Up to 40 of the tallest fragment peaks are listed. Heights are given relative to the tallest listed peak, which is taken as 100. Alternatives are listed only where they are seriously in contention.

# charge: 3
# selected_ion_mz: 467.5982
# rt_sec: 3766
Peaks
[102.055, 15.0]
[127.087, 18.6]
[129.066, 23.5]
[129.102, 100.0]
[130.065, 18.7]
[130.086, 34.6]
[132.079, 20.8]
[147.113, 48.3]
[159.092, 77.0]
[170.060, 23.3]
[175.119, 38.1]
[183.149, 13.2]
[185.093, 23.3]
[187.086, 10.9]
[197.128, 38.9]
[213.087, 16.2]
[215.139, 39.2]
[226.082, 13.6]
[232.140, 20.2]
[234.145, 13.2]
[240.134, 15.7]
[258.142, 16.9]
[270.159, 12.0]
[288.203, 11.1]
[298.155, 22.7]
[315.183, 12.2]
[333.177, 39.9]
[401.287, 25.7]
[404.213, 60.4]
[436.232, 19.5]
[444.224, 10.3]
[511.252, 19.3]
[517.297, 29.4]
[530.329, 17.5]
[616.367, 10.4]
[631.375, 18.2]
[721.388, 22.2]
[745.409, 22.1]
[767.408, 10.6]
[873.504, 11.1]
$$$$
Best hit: EIVWKEVLAGEK
ID confidence: very high, 99%
Alternatives: none in contention
Calculated monoisotopic mass: 1399.7711 Da | Precursor error: +1.2 ppm | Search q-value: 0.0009 | Protein: Isocitrate dehydrogenase [NADP] (icd, A0A0B6AZU0) | Residues: 55-66 | Measured neutral mass: 1399.773 Da | Residues the ladder does not order: E1-W4, G10-E11
Identified fragments:
| m/z | ion |
|---|---|
| 147.113 | y1 |
| 333.177 | y3 |
| 404.213 | y4 |
| 517.297 | y5 |
| 616.367 | y6 |
| 745.409 | y7 |
| 873.504 | y8 |
| 129.102 | y1-H2O |
| 130.086 | y1-NH3 |
| 258.142 | y2-H2O |
| 767.408 | b6-H2O |
| 102.055 | a1 |
| 215.139 | a2 |
| 129.066 | AG internal |
| 315.183 | WK internal |
| 444.224 | WKE internal |
| 159.092 | Imm-W |

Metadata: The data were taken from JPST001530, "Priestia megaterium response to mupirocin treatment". Sample species: Priestia megaterium NBRC 15308 = ATCC 14581. Recorded for this sample: strain: NBRC 15308 (ATCC 14581). Protease: trypsin. Acquisition was done on Q Exactive.